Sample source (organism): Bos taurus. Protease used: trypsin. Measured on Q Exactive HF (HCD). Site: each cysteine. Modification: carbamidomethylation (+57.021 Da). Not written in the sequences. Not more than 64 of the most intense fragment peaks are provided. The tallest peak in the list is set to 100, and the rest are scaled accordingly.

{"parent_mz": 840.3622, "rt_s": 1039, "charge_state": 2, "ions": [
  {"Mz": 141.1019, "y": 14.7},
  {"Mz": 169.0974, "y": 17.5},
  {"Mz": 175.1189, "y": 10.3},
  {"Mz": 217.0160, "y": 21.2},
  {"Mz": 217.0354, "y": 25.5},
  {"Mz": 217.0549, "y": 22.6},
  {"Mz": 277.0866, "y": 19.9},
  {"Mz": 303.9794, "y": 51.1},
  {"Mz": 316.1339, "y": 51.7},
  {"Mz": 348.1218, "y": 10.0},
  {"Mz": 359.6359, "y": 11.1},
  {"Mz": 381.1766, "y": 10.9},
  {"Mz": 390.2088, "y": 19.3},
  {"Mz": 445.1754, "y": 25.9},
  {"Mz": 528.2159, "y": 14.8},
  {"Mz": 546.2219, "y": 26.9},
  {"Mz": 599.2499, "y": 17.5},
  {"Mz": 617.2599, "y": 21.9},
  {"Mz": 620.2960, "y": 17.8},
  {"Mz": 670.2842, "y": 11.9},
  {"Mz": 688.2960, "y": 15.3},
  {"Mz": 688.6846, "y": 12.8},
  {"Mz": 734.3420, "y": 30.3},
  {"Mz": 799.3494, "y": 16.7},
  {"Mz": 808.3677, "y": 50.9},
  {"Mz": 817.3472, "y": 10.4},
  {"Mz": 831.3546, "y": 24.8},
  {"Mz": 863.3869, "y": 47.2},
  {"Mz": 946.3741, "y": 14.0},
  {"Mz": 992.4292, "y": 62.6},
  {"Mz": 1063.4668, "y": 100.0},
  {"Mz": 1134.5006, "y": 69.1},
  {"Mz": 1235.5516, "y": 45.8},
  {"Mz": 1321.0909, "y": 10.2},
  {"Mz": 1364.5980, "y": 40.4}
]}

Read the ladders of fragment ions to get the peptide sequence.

Precursor m/z 840.3622, charge 2+, neutral mass 1678.710 Da.

From the C-terminus, the y series, with water plus one proton (19.018) as its origin:
y1 175.1189: +156.1011 = R
y3 390.2088: +215.0899 = maybe N + T, or Q + S; order not shown
y5 620.2960: +230.0872 = maybe E + T; order not shown
y6 734.3420: +114.0460 = N
y7 863.3869: +129.0449 = E
y8 992.4292: +129.0423 = E
y9 1063.4668: +71.0376 = A
y10 1134.5006: +71.0338 = A
y11 1235.5516: +101.0510 = T
y12 1364.5980: +129.0464 = E
MH+ - last y ion: 315.12 = maybe E + W; order not shown

Stepping through the b ions from the N-terminus, beginning from a proton (1.007):
b2 169.0974: +168.0901 = maybe A + P; order not shown
b3 316.1339: +147.0365 = M(+15.99)
b4 445.1754: +129.0415 = E
b5 546.2219: +101.0465 = T
b6 617.2599: +71.0380 = A
b7 688.2960: +71.0361 = A
b8 817.3472: +129.0512 = E
b9 946.3741: +129.0269 = E

Sequence with mass gaps: [168.0901 Da]M(+15.99)ETAAEEN[230.0872 Da][215.0899 Da]R.

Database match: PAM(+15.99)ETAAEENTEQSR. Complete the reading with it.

168.0901 Da is PA, whose residues add up to 168.090.
230.0872 Da is TE, whose residues add up to 230.090.
215.0899 Da is QS, whose residues add up to 215.091.
The peptide's calculated mass is 1678.710 Da.

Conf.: secure, 98%
Fragment assignments: 141.1019 a2; 169.0974 b2; 175.1189 y1; 277.0866 internal-M(+15.99)E; 316.1339 b3; 348.1218 internal-AM(+15.99)E; 381.1766 b4-CH4SO; 390.2088 y3; 445.1754 b4; 528.2159 b5-H2O; 546.2219 b5; 599.2499 b6-H2O; 617.2599 b6; 620.2960 y5; 670.2842 b7-H2O; 688.2960 b7; 734.3420 y6; 808.3677 precursor-CH4SO^2; 817.3472 b8; 831.3546 precursor-H2O^2; 863.3869 y7; 946.3741 b9; 992.4292 y8; 1063.4668 y9; 1134.5006 y10; 1235.5516 y11; 1364.5980 y12